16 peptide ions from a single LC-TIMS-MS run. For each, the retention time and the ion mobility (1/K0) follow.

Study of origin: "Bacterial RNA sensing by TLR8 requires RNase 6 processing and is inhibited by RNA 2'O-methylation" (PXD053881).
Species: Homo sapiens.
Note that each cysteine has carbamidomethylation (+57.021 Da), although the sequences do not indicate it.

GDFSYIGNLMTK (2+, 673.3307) RT 72.2 min; 1/K0 = 0.974
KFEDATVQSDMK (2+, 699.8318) RT 17.9 min; 1/K0 = 0.962
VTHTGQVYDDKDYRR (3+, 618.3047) RT 7.8 min; 1/K0 = 0.849
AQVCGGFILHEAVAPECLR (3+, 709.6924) RT 66.7 min; 1/K0 = 0.877
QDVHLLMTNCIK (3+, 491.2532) RT 45.4 min; 1/K0 = 0.778
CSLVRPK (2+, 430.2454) RT 6.9 min; 1/K0 = 0.790
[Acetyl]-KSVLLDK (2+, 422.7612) RT 51.9 min; 1/K0 = 0.779
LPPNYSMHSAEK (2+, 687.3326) RT 14.8 min; 1/K0 = 0.943
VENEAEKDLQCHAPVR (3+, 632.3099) RT 24.1 min; 1/K0 = 0.875
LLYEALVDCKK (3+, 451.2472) RT 48.1 min; 1/K0 = 0.767
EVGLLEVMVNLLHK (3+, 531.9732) RT 92.8 min; 1/K0 = 0.844
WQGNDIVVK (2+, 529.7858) RT 32.2 min; 1/K0 = 0.862
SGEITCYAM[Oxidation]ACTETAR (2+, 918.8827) RT 35.4 min; 1/K0 = 1.069
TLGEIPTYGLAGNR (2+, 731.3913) RT 60.9 min; 1/K0 = 0.992
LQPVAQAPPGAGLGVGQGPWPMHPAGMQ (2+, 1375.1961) RT 78.1 min; 1/K0 = 1.352
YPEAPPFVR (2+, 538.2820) RT 48.1 min; 1/K0 = 0.824